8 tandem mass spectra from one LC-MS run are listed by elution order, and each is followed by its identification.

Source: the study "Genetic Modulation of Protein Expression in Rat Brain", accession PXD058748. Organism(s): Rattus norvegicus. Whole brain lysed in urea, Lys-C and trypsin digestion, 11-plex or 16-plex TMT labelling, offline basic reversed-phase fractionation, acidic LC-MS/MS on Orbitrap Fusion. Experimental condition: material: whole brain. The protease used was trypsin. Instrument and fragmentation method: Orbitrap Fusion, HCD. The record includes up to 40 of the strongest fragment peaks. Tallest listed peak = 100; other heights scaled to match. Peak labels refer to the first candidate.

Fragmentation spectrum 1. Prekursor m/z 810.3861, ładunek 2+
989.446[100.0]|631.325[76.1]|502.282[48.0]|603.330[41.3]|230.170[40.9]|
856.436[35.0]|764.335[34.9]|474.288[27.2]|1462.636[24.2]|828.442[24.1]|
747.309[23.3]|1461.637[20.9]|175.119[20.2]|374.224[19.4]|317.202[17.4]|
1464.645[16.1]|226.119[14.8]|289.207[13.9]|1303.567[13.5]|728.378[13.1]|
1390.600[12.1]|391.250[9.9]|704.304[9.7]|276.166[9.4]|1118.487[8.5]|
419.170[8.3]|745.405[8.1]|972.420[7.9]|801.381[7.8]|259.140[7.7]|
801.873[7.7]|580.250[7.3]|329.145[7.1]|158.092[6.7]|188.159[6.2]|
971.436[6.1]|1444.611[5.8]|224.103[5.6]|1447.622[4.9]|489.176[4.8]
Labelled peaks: 175.12 y1 +R; 276.17 y2 +T; 580.25 y5 +GSC[+57.0215]; 764.34 y7 +PS; 989.45 y9 +PQ; 1118.49 y10 +E; 1303.57 y12 +GQ; 317.20 b1 +[+229.1629]-S; 374.22 b2 +G; 502.28 b3 +Q; 631.33 b4 +E; 728.38 b5 +P; 856.44 b6 +Q; 158.09 y1-NH3; 259.14 y2-NH3; 419.17 y3-NH3; 747.31 y7-NH3; 971.44 y9-H2O; 972.42 y9-NH3; 289.21 a1; 474.29 a3; 603.33 a4; 828.44 a6; 801.38 parent-H2O^2; 801.87 parent-NH3^2; 226.12 internal PQ; 329.15 internal PSGS; 489.18 internal PSGSC[+57.0215]; 230.17 intact tag
Possible identities:
1) [+229.1629]-SGQEPQPSGSC[+57.0215]TR [0.99]
Explained intensity: 84%

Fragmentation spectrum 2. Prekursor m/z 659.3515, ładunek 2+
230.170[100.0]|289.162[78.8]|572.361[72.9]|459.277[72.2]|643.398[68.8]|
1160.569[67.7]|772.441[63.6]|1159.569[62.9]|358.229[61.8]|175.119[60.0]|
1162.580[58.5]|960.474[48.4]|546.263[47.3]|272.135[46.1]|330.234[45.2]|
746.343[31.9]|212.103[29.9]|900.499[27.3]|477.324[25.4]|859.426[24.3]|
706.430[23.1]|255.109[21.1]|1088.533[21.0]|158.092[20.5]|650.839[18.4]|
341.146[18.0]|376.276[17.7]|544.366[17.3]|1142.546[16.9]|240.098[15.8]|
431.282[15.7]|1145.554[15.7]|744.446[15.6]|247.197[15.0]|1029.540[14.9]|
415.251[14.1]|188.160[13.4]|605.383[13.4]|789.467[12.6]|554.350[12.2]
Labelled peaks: 175.12 y1 +R; 289.16 y2 +N; 546.26 y4 +QE; 746.34 y6 +AE; 859.43 y7 +I; 960.47 y8 +T; 358.23 b1 +[+229.1629]-Q; 459.28 b2 +T; 572.36 b3 +I; 643.40 b4 +A; 772.44 b5 +E; 900.50 b6 +Q; 1029.54 b7 +E; 158.09 y1-NH3; 272.14 y2-NH3; 554.35 b3-H2O; 330.23 a1; 431.28 a2; 544.37 a3; 744.45 a5; 650.84 parent-NH3^2; 230.17 intact tag
Possible identities:
1) [+229.1629]-QTIAEQENR [0.99]
Explained intensity: 68%

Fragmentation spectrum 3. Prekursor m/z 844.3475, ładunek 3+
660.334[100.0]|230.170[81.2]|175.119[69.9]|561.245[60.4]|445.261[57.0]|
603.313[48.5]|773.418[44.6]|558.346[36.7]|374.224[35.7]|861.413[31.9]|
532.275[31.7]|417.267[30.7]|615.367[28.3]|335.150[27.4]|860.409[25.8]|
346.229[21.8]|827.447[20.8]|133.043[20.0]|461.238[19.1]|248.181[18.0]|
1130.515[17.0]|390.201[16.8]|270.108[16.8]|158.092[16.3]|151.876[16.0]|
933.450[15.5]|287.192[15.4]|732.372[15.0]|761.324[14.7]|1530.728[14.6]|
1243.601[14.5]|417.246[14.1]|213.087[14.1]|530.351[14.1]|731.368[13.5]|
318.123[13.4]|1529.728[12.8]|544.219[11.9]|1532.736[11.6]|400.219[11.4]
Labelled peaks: 175.12 y1 +R; 335.15 y2 +C[+57.0215]; 561.25 y4 +PE; 761.32 y6 +AE; 390.20 b1 +[+229.1629]-C[+57.0215]; 461.24 b2 +A; 532.28 b3 +A; 603.31 b4 +A; 660.33 b5 +G; 773.42 b6 +I; 933.45 b7 +C[+57.0215]; 158.09 y1-NH3; 318.12 y2-NH3; 544.22 y4-NH3; 133.04 Imm-C(cam); 230.17 intact tag
Possible identities:
1) [+229.1629]-C[+57.0215]AAAGIC[+57.0215]C[+57.0215]SDESC[+57.0215]VAEPEC[+57.0215]R [0.99]
Explained intensity: 54% | Protein: Vasopressin-neurophysin 2-copeptin (Avp, P01186) | Position in protein: 102-121 | Organism: Rattus norvegicus

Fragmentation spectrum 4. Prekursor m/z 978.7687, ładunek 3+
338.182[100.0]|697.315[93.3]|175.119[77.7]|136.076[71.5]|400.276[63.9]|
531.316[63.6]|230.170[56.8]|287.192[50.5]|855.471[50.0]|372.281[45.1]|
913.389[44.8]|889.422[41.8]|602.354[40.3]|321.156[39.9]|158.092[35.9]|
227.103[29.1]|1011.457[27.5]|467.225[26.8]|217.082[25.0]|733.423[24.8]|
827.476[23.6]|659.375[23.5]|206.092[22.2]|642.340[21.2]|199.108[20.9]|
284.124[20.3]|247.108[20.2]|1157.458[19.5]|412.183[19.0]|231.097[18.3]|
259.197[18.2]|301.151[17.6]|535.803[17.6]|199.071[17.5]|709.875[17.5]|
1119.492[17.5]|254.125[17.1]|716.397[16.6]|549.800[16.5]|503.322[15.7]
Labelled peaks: 175.12 y1 +R; 338.18 y2 +Y; 467.23 y3 +E; 697.32 y5 +TE; 913.39 y7 +TD; 1157.46 y9 +ED; 287.19 b1 +[+229.1629]-G; 400.28 b2 +L; 531.32 b3 +M; 602.35 b4 +A; 659.38 b5 +G; 716.40 b6 +G; 549.80 b9^2 +RPE; 642.34 b11^2 +GQ; 889.42 b15^2; 1011.46 b17^2 +ED; 1119.49 b19^2 +TD; 158.09 y1-NH3; 321.16 y2-NH3; 855.47 b7-NH3; 259.20 a1; 372.28 a2; 503.32 a3; 199.07 internal SE-H2O; 199.11 internal PE-CO; 217.08 internal SE; 227.10 internal PE; 231.10 internal TE; 284.12 internal PEG; 412.18 internal PEGQ; 136.08 Imm-Y; 230.17 intact tag
Possible identities:
1) [+229.1629]-GLMAGGRPEGQYSEDEDTDTEEYR [0.99]
Explained intensity: 88% | Protein: Chaperone Ric-8A (Ric8a, Q80ZG1) | Position in protein: 423-446 | Organism: Rattus norvegicus

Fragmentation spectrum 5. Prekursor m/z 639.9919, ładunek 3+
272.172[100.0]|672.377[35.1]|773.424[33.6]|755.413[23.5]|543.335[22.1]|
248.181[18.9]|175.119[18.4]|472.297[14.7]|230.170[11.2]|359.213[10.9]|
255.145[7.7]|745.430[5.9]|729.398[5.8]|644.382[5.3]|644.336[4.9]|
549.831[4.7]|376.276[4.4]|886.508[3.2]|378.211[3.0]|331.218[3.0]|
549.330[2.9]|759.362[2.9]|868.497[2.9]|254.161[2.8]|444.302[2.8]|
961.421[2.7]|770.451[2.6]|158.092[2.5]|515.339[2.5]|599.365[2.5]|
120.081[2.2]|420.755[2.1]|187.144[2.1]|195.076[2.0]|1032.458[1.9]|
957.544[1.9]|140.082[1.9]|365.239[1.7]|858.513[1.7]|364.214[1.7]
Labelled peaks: 175.12 y1 +R; 272.17 y2 +P; 644.34 y6; 759.36 y7 +D; 961.42 y9 +SD; 1032.46 y10 +A; 359.21 b1 +[+229.1629]-E; 472.30 b2 +L; 543.34 b3 +A; 672.38 b4 +E; 773.42 b5 +T; 886.51 b6 +I; 957.54 b7 +A; 158.09 y1-NH3; 254.16 y2-H2O; 255.15 y2-NH3; 755.41 b5-H2O; 868.50 b6-H2O; 331.22 a1; 444.30 a2; 515.34 a3; 644.38 a4; 745.43 a5; 858.51 a6; 230.17 intact tag
Possible identities:
1) [+229.1629]-ELAETIASDDGTVDPR [0.99]
Explained intensity: 85%

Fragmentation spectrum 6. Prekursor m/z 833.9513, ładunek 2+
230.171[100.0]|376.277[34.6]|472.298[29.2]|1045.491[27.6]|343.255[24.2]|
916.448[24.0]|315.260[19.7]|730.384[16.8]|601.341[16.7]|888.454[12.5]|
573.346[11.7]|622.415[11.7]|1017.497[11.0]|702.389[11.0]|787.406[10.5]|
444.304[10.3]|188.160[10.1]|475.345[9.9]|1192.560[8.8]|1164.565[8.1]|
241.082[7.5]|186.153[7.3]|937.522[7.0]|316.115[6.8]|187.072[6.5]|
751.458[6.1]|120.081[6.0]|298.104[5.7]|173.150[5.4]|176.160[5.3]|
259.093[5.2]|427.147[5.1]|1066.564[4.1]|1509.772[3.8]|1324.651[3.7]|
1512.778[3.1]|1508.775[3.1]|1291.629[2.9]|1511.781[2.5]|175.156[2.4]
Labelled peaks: 376.28 y1 +K[+229.1629]; 475.35 y2 +V; 622.42 y3 +F; 751.46 y4 +E; 937.52 y6 +GE; 1066.56 y7 +E; 1324.65 y9 +EE; 343.26 b1 +[+229.1629]-L; 472.30 b2 +E; 601.34 b3 +E; 730.38 b4 +E; 787.41 b5 +G; 916.45 b6 +E; 1045.49 b7 +E; 1192.56 b8 +F; 1291.63 b9 +V; 315.26 a1; 444.30 a2; 573.35 a3; 702.39 a4; 888.45 a6; 1017.50 a7; 1164.57 a8; 187.07 internal EG; 241.08 internal EE-H2O; 259.09 internal EE; 298.10 internal EEG-H2O; 316.12 internal EEG; 120.08 Imm-F; 230.17 intact tag
Possible identities:
1) [+229.1629]-LEEEGEEFVK[+229.1629] [0.99]
Explained intensity: 91%

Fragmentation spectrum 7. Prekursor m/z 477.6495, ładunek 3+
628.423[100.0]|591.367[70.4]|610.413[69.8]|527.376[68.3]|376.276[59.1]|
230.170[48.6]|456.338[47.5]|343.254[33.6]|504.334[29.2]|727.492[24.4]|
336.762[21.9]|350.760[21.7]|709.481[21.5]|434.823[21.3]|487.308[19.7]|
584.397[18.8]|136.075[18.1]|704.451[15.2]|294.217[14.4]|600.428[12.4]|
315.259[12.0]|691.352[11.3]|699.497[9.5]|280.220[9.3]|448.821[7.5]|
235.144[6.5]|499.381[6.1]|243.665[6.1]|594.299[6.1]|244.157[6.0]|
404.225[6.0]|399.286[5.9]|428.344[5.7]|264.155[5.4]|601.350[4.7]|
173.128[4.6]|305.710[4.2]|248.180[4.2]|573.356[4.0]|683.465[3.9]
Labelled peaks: 376.28 y1 +K[+229.1629]; 504.33 y2 +Q; 591.37 y3 +S; 704.45 y4 +L; 343.25 b1 +[+229.1629]-L; 456.34 b2 +L; 527.38 b3 +A; 628.42 b4 +T; 727.49 b5 +V; 487.31 y2-NH3; 244.16 y2-NH3^2; 573.36 y3-H2O; 610.41 b4-H2O; 709.48 b5-H2O; 315.26 a1; 428.34 a2; 499.38 a3; 600.43 a4; 699.50 a5; 230.17 intact tag
Possible identities:
1) [+229.1629]-LLATVLSQK[+229.1629] [0.99]
Explained intensity: 77% | Protein: Caskin-1 (Caskin1, Q8VHK2) | Position in protein: 414-422 | Organism: Rattus norvegicus

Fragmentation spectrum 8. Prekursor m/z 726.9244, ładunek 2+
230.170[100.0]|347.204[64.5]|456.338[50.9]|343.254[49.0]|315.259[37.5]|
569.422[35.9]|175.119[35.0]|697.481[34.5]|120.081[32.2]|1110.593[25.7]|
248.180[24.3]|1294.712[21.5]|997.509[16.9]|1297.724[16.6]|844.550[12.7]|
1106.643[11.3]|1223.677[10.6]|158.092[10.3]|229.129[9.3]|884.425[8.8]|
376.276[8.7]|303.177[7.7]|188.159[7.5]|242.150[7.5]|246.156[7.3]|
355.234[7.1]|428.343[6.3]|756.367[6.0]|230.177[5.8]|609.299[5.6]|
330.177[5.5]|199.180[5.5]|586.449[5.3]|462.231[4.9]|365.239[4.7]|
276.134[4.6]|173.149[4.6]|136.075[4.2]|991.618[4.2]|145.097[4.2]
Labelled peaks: 175.12 y1 +R; 246.16 y2 +A; 347.20 y3 +T; 462.23 y4 +D; 609.30 y5 +F; 756.37 y6 +F; 884.43 y7 +Q; 997.51 y8 +I; 1110.59 y9 +L; 343.25 b1 +[+229.1629]-I; 456.34 b2 +L; 569.42 b3 +I; 697.48 b4 +Q; 844.55 b5 +F; 991.62 b6 +F; 1106.64 b7 +D; 158.09 y1-NH3; 229.13 y2-NH3; 330.18 y3-NH3; 315.26 a1; 428.34 a2; 242.15 internal IQ; 276.13 internal QF; 355.23 internal LIQ; 120.08 Imm-F; 230.17 intact tag
Possible identities:
1) [+229.1629]-ILIQFFDTAR [0.99]
Explained intensity: 82% | Protein: Solute carrier family 35 member B1 (Slc35b1, Q6V7K3) | Position in protein: 69-78 | Organism: Rattus norvegicus